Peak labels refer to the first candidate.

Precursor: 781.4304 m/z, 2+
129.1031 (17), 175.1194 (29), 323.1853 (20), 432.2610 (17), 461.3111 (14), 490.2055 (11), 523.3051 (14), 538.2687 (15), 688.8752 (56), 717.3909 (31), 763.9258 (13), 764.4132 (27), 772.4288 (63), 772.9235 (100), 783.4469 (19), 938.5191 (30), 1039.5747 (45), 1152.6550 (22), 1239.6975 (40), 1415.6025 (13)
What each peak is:
  772.9235 parent-NH3(2+)
  772.4288 parent-H2O(2+)
  688.8752 y13(2+)
  1039.5747 y10
  1239.6975 y12
  717.3909 y14(2+)
  938.5191 y9
  175.1194 y1
  1152.6550 y11
  323.1853 b3
  432.2610 y4
  523.3051 b5
Peptide call: KGHSLTNGHVVSVAR [near certain, 99%]
Mods: none
Mass error: -1.4 ppm
Protein: Polymerase/histidinol phosphatase N-terminal domain-containing protein (MMP0129, Q6M0Y9)
Protein positions: 151-165
Neutral mass: 1560.846 Da

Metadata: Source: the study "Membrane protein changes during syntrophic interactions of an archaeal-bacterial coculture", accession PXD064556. The study's record names Nitratidesulfovibrio vulgaris str. Hildenborough and Methanococcus maripaludis S2. Protein cleavage by trypsin. The instrument in this experiment was Orbitrap Exploris 480; ions were fragmented by HCD.